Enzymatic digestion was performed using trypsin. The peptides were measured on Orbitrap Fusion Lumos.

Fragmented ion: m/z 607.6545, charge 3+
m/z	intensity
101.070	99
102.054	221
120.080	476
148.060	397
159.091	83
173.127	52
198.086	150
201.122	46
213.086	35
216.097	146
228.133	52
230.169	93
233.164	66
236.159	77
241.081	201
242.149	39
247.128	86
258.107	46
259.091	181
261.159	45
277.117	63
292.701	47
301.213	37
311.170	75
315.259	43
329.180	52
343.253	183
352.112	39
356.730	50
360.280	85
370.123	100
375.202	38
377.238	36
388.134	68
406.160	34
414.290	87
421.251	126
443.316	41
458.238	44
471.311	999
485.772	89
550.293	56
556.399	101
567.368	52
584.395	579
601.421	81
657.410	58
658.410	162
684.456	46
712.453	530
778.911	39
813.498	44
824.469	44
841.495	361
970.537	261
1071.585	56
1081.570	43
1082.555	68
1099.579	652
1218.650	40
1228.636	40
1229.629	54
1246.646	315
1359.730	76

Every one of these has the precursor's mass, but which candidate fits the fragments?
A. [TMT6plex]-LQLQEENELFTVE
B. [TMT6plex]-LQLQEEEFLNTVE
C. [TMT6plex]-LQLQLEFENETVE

[TMT6plex]-LQLQEEEFLNTVE, option B.

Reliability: 99%
Peak identities:
y1: 148.060
y2: 247.128
b1: 343.253
b2: 471.311
b3: 584.395
b4: 712.453
b5: 841.495
b6: 970.537
b7: 1099.579
b8: 1246.646
b9: 1359.730
b3-NH3: 567.368
b5-NH3: 824.469
b7-H2O: 1081.570
b7-NH3: 1082.555
b8-H2O: 1228.636
b8-NH3: 1229.629
a1: 315.259
a2: 443.316
a3: 556.399
a4: 684.456
a5: 813.498
a7: 1071.585
a8: 1218.650
int. TV-CO: 173.127
int. NT-H2O: 198.086
int. TV: 201.122
int. NT: 216.097
int. LN: 228.133
int. FL-CO: 233.164
int. EE-H2O: 241.081
int. QL: 242.149
int. QE: 258.107
int. EE: 259.091
int. FL: 261.159
int. EF: 277.117
int. LNT-H2O: 311.170
int. LNT: 329.180
int. EEE-H2O: 370.123
int. FLN: 375.202
int. EEE: 388.134
int. EEF: 406.160
Q immonium: 101.070
E immonium: 102.054
F immonium: 120.080
intact tag: 230.169